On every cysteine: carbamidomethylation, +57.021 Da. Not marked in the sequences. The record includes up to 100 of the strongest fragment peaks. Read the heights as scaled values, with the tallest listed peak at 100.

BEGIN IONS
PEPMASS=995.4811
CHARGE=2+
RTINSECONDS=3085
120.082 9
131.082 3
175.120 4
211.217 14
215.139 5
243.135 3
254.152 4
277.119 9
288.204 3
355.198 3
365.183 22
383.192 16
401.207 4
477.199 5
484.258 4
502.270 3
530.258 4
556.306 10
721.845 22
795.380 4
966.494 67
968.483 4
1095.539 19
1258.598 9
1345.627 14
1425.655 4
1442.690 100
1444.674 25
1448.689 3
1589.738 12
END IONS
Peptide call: ELGTFPSYEPNAQHMLR - firm
PTMs: none
Theoretical neutral mass: 1988.9414 Da
Matched intensity: 77%
Backbone bonds with an ion: 10 of 16
Taxon: Brucella abortus
Labelled peaks:
  175.12 y1
  288.20 y2
  556.31 y4
  966.49 y8
  1095.54 y9
  1258.60 y10
  1345.63 y11
  1442.69 y12
  721.85 y12^2
  1589.74 y13
  795.38 y13^2
  243.14 b2
  401.21 b4
  1425.66 y12-NH3
  383.19 b4-H2O
  530.26 b5-H2O
  215.14 a2
  477.20 int PSYE
  120.08 imm F

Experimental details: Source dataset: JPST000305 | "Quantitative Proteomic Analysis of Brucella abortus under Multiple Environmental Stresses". organism=Brucella abortus. Sample details: strain: 104-M; material: cells. Proteolysis was carried out with trypsin. The measurements were made on Q Exactive.